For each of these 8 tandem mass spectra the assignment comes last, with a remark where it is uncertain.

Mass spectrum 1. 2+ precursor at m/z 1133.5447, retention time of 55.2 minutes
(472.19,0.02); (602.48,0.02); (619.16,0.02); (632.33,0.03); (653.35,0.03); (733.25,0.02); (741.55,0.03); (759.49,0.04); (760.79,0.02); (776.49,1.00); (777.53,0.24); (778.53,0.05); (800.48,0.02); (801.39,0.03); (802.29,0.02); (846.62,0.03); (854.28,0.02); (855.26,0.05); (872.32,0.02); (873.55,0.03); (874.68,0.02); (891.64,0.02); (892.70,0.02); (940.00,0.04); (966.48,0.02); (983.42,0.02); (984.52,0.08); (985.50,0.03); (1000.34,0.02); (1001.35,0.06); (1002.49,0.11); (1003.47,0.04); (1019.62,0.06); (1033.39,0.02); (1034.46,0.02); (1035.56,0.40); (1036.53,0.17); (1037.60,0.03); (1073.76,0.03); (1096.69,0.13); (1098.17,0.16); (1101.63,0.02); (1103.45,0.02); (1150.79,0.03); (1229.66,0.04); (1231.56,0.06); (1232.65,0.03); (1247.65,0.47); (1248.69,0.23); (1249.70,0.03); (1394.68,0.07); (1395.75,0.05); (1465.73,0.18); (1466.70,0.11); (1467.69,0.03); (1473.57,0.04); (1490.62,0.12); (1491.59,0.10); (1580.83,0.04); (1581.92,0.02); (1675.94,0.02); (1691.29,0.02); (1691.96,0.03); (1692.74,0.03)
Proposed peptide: SNSVGIQDAFPDGSDPTFQKR - secure, 99%
Fragment annotation:
  776.49 y6
  1035.56 y9
  1247.65 y11
  1394.68 y12
  1465.73 y13
  1580.83 y14
  940.00 y17^2+
  801.39 b8
  872.32 b9
  1019.62 b10
  1231.56 b12
  1490.62 b15
  759.49 y6-NH3
  873.55 y7-H2O
  1229.66 y11-H2O
  1002.49 b10-NH3
  1473.57 b15-NH3
  777.53 y6 isotope
  1003.47 b10-NH3 isotope
  1036.53 y9 isotope
  1232.65 b12 isotope
  1248.69 y11 isotope
  1395.75 y12 isotope
  1466.70 y13 isotope
  1491.59 b15 isotope
  1581.92 y14 isotope

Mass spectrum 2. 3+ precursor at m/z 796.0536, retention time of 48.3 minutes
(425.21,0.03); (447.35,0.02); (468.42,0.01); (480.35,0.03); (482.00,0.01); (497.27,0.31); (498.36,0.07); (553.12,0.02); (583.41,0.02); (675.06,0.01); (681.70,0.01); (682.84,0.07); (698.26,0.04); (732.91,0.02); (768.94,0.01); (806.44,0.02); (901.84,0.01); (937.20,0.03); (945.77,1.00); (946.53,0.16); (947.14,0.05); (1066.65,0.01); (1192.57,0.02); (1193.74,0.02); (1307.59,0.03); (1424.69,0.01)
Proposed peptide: RGAPDPRVDDDSLGEFPVSNSR - probable, 90%
Fragment annotation:
  806.44 y7
  1192.57 y11
  1307.59 y12
  945.77 y17^2+
  497.27 b5
  425.21 b8^2+
  698.26 b13^2+
  480.35 b5-NH3
  498.36 b5 isotope
  1193.74 y11 isotope

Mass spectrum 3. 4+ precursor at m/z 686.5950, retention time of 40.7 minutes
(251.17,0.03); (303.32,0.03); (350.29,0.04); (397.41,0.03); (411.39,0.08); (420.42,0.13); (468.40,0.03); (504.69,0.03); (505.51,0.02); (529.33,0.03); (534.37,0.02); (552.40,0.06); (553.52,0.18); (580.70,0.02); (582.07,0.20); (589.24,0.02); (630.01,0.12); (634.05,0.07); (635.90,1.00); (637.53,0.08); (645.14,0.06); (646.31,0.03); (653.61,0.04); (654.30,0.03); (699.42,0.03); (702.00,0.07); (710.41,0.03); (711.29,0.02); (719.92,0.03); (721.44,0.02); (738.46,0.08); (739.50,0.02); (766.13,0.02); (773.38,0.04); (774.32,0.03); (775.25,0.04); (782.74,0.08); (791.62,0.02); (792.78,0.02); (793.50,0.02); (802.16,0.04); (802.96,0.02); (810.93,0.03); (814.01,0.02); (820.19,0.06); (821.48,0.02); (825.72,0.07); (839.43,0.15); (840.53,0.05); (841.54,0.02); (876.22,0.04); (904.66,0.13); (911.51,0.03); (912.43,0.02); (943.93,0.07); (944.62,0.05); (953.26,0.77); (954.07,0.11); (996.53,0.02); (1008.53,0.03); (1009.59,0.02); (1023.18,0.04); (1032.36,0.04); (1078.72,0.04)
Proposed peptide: HLTTVEGTPGTTEQEGPPPDGLPEKR - secure, 99%
Fragment annotation:
  303.32 y2
  529.33 y4
  699.42 y6
  911.51 y8
  1008.53 y9
  553.52 y10^2+
  582.07 y11^2+
  876.22 y16^2+
  904.66 y17^2+
  953.26 y18^2+
  635.90 y18^3+
  251.17 b2
  552.40 b5
  738.46 b7
  839.43 b8
  420.42 b8^2+
  791.62 b15^2+
  534.37 b5-H2O
  821.48 b8-H2O
  411.39 b8-H2O^2+
  739.50 b7 isotope
  840.53 b8 isotope
  1009.59 y9 isotope

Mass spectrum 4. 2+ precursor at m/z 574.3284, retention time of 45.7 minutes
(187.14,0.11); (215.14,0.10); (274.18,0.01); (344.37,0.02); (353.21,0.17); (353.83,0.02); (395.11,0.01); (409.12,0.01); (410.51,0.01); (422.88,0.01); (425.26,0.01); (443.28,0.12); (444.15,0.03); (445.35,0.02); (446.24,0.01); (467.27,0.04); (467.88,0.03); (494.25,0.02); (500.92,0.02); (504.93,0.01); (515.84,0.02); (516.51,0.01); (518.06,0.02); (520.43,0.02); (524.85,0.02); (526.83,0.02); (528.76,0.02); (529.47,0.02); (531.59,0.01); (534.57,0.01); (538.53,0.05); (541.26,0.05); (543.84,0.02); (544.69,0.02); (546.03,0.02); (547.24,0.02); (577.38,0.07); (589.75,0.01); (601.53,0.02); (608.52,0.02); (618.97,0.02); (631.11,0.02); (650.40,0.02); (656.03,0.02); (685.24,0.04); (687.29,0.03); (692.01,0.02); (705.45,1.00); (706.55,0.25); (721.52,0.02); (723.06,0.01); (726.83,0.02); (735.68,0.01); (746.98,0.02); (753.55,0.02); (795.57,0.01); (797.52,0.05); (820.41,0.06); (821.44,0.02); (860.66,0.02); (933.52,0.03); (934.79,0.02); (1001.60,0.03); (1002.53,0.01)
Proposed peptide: TLLDPGRFTK - secure, 99%
Fragment annotation:
  705.45 y6
  353.21 y6^2+
  820.41 y7
  933.52 y8
  467.27 y8^2+
  215.14 b2
  443.28 b4
  753.55 b7
  1001.60 b9
  187.14 a2
  444.15 b4 isotope
  706.55 y6 isotope
  821.44 y7 isotope
  1002.53 b9 isotope

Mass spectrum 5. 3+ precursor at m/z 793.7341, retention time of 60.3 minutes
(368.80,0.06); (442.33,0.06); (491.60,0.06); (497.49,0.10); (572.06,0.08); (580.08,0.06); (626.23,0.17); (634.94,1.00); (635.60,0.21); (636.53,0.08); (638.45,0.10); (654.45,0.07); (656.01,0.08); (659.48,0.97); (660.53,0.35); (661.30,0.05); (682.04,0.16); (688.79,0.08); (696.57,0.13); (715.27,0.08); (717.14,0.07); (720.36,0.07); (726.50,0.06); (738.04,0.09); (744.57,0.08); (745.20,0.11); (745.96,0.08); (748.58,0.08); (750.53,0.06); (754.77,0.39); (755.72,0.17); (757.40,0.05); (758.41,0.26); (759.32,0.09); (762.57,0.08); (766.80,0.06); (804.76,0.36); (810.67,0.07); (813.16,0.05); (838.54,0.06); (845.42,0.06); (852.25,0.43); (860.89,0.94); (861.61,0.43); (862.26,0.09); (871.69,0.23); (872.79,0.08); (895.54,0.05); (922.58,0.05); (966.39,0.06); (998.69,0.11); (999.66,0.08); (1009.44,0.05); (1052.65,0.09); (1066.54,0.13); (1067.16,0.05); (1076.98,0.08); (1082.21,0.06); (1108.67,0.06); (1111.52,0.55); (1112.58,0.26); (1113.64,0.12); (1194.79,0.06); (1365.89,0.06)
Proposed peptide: DTSDIEEHALPTAQVLPAQSTR - secure, 99%
Fragment annotation:
  659.48 y6
  871.69 y8
  634.94 y12^2+
  1082.21 y20^2+
  998.69 b9
  1111.52 b10
  754.77 b14^2+
  804.76 b15^2+
  860.89 b16^2+
  1009.44 b19^2+
  682.04 b13-H2O^2+
  852.25 b16-H2O^2+
  1052.65 b20^2+ or y10-H2O
  660.53 y6 isotope
  872.79 y8 isotope
  1112.58 b10 isotope

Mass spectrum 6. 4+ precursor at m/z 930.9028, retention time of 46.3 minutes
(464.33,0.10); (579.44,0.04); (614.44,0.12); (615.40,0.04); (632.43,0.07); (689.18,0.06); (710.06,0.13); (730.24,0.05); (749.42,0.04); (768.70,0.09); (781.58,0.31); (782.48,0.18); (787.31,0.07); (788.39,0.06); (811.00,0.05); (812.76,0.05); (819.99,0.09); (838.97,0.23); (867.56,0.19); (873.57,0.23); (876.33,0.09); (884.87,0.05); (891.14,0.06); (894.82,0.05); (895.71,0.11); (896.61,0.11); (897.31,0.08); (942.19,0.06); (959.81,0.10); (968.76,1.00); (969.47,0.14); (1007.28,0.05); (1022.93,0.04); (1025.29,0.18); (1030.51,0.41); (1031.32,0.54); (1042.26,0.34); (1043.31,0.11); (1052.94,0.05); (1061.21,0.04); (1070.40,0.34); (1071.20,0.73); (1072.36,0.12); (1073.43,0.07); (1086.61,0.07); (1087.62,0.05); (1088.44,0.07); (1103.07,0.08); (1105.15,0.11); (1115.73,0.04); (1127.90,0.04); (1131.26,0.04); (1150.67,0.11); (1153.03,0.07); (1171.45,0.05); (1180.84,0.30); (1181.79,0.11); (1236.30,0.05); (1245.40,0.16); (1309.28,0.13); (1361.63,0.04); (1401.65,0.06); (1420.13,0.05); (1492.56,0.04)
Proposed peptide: QGSGSSQPM[Oxidation]EVQEGYGFGSDDPYSSAEPHVSGM[Oxidation]KR - probable, 90%
Fragment annotation:
  464.33 y8^2+
  838.97 y15^2+
  896.61 y16^2+
  968.76 y18^2+
  1042.26 y19^2+
  1070.40 y20^2+
  768.70 y21^3+
  1180.84 y22^2+
  1309.28 y24^2+
  1030.51 y28^3+
  632.43 b7
  876.33 b9
  1361.63 b13
  710.06 b14^2+
  819.99 b16^2+
  1022.93 b20^2+
  1401.65 b14-NH3
  781.58 y14^2+ or y22-H2O^3+
  1245.40 y23^2+ or b24-H2O^2+

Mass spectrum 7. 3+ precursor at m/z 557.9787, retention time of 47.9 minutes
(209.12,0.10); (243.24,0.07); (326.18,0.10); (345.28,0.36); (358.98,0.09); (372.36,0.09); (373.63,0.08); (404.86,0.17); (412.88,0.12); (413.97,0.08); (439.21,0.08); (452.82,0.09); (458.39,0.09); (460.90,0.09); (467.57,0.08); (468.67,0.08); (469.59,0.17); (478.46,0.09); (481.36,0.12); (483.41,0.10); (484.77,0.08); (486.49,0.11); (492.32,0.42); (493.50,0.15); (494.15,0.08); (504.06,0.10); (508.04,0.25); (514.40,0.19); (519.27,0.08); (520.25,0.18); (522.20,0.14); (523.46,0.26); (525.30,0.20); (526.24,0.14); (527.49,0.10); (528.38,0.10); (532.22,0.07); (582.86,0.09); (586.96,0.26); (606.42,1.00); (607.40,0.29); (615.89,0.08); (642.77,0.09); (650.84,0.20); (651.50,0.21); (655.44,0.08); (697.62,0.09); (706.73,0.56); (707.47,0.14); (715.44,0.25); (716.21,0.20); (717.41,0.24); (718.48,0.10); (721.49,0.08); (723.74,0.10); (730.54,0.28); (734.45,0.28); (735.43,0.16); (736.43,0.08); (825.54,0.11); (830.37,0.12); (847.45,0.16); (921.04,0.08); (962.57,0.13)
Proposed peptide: NKEKPIDLQNFGLR - secure, 99%
Fragment annotation:
  345.28 y3
  492.32 y4
  606.42 y5
  734.45 y6
  847.45 y7
  962.57 y8
  586.96 y10^2+
  650.84 y11^2+
  715.44 y12^2+
  243.24 b2
  825.54 b7
  717.41 y6-NH3
  655.44 b11-H2O^2+
  493.50 y4 isotope
  607.40 y5 isotope
  718.48 y6-NH3 isotope
  735.43 y6 isotope

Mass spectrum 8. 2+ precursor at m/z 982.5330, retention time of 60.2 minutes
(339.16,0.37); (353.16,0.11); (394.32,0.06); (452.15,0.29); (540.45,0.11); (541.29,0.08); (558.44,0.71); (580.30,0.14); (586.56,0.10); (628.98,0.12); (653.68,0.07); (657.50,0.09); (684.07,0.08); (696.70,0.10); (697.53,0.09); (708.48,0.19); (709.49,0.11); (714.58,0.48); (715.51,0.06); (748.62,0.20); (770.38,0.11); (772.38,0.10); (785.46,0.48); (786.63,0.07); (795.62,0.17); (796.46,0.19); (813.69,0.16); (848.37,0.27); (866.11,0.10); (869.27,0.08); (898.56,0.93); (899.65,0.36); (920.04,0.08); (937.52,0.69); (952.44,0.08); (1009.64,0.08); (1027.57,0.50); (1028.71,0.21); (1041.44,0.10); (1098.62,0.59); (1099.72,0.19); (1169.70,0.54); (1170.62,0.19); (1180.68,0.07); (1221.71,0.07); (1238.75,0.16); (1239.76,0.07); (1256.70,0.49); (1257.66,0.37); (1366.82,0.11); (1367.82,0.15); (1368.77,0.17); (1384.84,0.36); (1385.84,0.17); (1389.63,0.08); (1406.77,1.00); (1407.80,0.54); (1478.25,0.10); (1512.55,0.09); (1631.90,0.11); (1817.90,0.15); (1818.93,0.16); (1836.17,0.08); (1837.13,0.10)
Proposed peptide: PVQMQQPGAELVKPGASVK - uncertain, 55%
Fragment annotation:
  558.44 y6
  785.46 y8
  898.56 y9
  1027.57 y10
  1098.62 y11
  937.52 b9
  1406.77 b13
  1631.90 b16
  1817.90 b18
  1009.64 y10-H2O
  848.37 b8-H2O
  1389.63 b13-NH3
  786.63 y8 isotope
  899.65 y9 isotope
  1028.71 y10 isotope
  1099.72 y11 isotope
  1407.80 b13 isotope
  1818.93 b18 isotope

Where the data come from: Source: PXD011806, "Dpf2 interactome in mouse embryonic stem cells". Organism: Mus musculus. Digested with trypsin. The mass spectrometer used was LTQ Orbitrap Velos, with CID as the fragmentation method. Fragment m/z values are accurate only to about 0.5.